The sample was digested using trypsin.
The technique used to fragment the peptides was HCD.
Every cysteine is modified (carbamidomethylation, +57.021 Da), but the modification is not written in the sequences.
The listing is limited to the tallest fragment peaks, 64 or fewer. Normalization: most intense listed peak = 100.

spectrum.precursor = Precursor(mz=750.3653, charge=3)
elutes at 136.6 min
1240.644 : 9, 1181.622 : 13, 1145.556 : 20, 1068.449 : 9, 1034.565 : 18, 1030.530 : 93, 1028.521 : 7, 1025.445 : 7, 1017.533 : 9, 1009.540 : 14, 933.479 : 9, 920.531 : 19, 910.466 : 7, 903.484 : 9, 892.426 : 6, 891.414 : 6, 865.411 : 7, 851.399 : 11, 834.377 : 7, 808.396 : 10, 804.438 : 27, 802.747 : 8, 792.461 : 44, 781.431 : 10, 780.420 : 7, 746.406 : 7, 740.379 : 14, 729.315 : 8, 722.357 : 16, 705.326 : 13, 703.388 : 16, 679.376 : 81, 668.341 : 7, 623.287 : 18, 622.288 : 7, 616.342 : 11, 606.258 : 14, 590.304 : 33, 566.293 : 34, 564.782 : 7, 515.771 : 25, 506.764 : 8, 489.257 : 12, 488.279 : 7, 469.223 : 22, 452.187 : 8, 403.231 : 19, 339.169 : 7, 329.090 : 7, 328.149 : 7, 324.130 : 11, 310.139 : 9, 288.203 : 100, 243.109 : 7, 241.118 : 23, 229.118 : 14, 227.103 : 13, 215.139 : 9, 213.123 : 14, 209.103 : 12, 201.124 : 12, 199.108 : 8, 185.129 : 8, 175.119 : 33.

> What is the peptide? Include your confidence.
  AHDQK(carb)VEGCFNQLLYDIR (probable, 95%)

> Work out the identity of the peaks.
175.119 y1 | 288.203 y2 | 403.231 y3 | 566.293 y4 | 679.376 y5 | 792.461 y6 | 1034.565 y8 | 1181.622 y9 | 209.103 b2 | 324.130 b3 | 452.187 b4 | 623.287 b5 | 722.357 b6 | 851.399 b7 | 1068.449 b9 | 729.315 b12++ | 1017.533 y8-NH3 | 606.258 b5-NH3 | 705.326 b6-NH3 | 834.377 b7-NH3 | 201.124 internal VE-CO | 229.118 internal VE | 243.109 internal NQ

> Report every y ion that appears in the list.
y1, y2, y3, y4, y5, y6, y8 and y9.

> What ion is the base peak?
The m/z 288.203 peak is y2, meaning the last 2 residues (IR), charge 1+.